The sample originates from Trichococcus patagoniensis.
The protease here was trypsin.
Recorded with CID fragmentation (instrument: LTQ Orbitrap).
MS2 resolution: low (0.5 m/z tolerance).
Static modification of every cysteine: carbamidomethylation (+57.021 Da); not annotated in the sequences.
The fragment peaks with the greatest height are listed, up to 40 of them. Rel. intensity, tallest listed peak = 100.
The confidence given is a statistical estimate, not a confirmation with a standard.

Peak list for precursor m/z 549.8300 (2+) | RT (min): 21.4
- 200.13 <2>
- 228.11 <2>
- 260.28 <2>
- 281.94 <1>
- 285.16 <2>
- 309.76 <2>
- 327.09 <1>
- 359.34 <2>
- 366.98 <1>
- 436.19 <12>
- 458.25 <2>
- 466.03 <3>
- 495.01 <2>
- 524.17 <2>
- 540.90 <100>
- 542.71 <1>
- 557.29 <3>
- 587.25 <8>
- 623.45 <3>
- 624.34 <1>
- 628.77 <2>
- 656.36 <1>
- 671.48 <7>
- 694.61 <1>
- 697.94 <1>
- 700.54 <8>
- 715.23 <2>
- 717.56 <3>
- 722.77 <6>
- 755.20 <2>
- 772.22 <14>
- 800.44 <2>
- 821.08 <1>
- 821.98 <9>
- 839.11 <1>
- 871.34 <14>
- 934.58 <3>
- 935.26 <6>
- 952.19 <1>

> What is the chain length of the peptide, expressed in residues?
A total of 10 residues.

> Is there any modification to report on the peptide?
No modification to report.

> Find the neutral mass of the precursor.
Mass (neutral) 1097.645 Da, computed as (m/z − 1.00728) × 2.

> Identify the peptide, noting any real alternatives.
QVVGQEVVIK
ID confidence: 99%
Lower-ranked matches: none close

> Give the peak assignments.
b2 at 228.11; y3 at 359.34; y8(2+) at 436.19; y4 at 458.25; b5-17 at 495.01; p-18(2+) at 540.90; y5 at 587.25; y6 at 715.23; y7-17 at 755.20; y7 at 772.22; y8 at 871.34; b9-18 at 934.58; b9-17 at 935.26

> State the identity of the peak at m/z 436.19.
m/z 436.19 is identified as y8(2+), representing the last 8 residues (VGQEVVIK), charge 2+.

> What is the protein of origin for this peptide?
Homoserine dehydrogenase (C8U37_10196, A0A2T5IR10), residues 32 to 41.

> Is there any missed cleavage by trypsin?
No.

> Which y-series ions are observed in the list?
y3, y4, y5, y6, y7 and y8.